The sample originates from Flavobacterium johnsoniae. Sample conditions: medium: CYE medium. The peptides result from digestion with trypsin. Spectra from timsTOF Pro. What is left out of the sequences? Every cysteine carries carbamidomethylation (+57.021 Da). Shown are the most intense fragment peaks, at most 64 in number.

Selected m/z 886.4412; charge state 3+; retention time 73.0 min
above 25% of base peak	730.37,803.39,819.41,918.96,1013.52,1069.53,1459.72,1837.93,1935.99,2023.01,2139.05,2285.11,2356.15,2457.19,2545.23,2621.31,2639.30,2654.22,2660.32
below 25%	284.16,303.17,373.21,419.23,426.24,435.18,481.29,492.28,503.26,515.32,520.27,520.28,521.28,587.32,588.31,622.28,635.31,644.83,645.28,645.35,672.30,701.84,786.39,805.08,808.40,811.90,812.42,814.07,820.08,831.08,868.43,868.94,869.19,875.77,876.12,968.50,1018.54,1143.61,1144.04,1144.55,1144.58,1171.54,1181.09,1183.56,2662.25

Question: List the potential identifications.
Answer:
1) LSTAFDSVTLYGNDPDLRPDIYGK (confident)

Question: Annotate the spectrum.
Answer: [(284.16, "b3-H2O"), (373.21, "b4"), (481.29, "y8 2+"), (492.28, "a5"), (520.27, "b5"), (587.32, "y10 2+"), (635.31, "b6"), (644.83, "y11 2+"), (701.84, "y12 2+"), (730.37, "y13 2+"), (803.39, "b8-H2O"), (811.90, "y14 2+"), (868.43, "y15 2+"), (918.96, "y16 2+"), (968.50, "y17 2+"), (1069.53, "y19 2+"), (1459.72, "y13"), (1935.99, "y17"), (2023.01, "y18"), (2285.11, "y20"), (2356.15, "y21"), (2457.19, "y22")]